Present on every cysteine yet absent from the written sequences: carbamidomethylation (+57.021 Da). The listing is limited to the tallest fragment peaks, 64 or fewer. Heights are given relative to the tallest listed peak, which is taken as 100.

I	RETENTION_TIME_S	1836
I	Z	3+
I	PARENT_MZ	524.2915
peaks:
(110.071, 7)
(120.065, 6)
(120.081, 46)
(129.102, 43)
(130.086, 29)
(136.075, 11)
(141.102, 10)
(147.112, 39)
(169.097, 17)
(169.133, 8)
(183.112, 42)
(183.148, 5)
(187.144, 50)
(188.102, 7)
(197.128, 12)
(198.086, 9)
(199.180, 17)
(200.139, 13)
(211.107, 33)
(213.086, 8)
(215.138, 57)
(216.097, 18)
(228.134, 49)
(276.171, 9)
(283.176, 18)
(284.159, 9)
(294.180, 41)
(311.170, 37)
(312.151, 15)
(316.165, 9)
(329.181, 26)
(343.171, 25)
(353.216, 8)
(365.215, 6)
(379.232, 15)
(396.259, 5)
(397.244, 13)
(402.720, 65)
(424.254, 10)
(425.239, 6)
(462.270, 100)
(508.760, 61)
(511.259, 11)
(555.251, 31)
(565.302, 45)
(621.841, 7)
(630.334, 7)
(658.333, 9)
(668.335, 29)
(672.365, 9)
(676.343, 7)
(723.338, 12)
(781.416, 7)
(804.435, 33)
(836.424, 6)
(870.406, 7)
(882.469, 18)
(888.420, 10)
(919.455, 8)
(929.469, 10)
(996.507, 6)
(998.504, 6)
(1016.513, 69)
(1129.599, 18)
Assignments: 147.112 (y1 +K), 294.180 (y2 +F), 365.215 (y3 +A), 183.112 (y3^2), 462.270 (y4 +P), 804.435 (y7 +ARD), 402.720 (y7^2), 919.455 (y8 +D), 1016.513 (y9 +P), 508.760 (y9^2), 1129.599 (y10 +L), 565.302 (y10^2), 621.841 (y11^2 +I), 672.365 (y12^2 +T), 228.134 (b2 +LN), 329.181 (b3 +T), 129.102 (y1-18), 130.086 (y1-17), 276.171 (y2-18), 998.504 (y9-18), 211.107 (b2-17), 311.170 (b3-18), 312.151 (b3-17), 424.254 (b4-18), 425.239 (b4-17), 630.334 (b12-18^2), 200.139 (a2), 141.102 (internal PA-28), 169.097 (internal PA), 187.144 (internal TI-28), 188.102 (internal NT-28), 197.128 (internal TI-18), 198.086 (internal NT-18), 213.086 (internal PD), 215.138 (internal TI), 216.097 (internal NT), 316.165 (internal PAF), 343.171 (internal DAR), 555.251 (internal PDARD), 120.081 (immonium F)
Best hit: LNTILPDARDPAFK
Posterior probability: 99%
Competing matches: none found
Mods: none
Elemental formula: C71H115N19O21
Calculated mass: 1569.8515 Da
Explained intensity: 82%
Protein: Lysosome-associated membrane glycoprotein 1 (LAMP1, P11279)
Species: Homo sapiens
Residues whose order the peaks leave open: L1-N2, A8-D10

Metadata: The sample is from Homo sapiens. Conditions of this sample: material: urine; clinical group: healthy; extract: protein fraction (ultrafiltration retentate, digested); fraction: fraction 6; method: LC-MS/MS, Q Exactive. Fragmentation mode: HCD.